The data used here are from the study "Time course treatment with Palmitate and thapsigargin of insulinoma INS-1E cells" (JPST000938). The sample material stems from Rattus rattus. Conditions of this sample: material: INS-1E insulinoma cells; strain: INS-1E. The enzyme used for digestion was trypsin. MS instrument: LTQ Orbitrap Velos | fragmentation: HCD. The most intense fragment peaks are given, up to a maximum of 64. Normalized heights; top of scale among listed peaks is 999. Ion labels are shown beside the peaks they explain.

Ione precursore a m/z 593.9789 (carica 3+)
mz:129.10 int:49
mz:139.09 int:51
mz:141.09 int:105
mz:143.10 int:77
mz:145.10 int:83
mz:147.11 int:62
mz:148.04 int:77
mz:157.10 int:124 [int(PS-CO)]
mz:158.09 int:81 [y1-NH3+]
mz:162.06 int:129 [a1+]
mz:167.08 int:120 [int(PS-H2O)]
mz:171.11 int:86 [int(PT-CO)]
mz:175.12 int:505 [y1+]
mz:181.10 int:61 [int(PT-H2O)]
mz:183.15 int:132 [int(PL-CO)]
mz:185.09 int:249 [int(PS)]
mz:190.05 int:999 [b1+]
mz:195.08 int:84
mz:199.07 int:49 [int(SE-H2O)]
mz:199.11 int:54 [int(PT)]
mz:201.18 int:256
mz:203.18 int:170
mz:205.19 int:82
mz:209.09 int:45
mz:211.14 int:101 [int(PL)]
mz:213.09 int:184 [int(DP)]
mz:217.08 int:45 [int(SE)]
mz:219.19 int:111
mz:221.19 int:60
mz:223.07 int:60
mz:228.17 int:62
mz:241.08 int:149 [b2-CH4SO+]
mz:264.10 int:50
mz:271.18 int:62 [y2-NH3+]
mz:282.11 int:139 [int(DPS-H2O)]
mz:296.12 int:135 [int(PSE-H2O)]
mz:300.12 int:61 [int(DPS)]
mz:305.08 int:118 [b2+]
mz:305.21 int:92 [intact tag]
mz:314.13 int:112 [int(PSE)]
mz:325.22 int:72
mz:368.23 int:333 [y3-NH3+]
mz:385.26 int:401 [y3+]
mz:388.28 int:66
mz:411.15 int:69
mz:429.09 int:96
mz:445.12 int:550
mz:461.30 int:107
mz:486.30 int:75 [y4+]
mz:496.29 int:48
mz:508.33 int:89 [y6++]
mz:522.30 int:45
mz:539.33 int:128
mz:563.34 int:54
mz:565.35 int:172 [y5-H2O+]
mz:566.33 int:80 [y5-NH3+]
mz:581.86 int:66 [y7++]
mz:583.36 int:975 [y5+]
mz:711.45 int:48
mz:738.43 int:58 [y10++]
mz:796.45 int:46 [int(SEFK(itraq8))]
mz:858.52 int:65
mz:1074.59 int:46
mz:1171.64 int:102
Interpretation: (ac)-M(ox)DPSEFK(itraq8)PTPLR
Confidence: high
Runners-up: none
Monoisotopic mass: 1778.9180 Da
Error: -1.7 ppm
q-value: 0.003